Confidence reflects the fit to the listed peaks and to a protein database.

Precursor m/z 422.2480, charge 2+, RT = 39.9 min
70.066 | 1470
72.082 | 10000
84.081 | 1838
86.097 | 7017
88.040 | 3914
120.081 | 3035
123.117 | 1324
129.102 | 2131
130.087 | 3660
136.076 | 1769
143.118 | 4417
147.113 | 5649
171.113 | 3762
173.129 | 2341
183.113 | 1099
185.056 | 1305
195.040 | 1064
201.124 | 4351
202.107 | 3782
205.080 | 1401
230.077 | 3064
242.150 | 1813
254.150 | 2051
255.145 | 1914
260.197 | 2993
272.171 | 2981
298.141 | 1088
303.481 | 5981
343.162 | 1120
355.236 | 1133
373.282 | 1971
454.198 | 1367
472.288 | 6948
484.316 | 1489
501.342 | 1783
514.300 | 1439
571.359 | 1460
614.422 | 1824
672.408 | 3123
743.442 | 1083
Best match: DNLQILK (90%)
Modifications: none | Elemental formula: C37H66N10O12 | Calculated monoisotopic mass: 842.4862 Da | Intensity explained: 37% | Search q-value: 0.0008
Ions assigned: K-NH3 immonium = 84.081, L/I immonium = 86.097, a1 = 88.040, y1-H2O = 129.102, y1-NH3 = 130.087, y1 = 147.113, b2 = 230.077, y2 = 260.197, b3 = 343.162, LQI internal = 355.236, y3 = 373.282, b4-NH3 = 454.198, y4-NH3 = 484.316, y4 = 501.342, y5 = 614.422

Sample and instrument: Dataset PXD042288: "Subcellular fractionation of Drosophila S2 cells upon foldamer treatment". In terms of species, the sample is from Drosophila melanogaster. Protease for the digest: trypsin. Acquired on Q Exactive HF with HCD.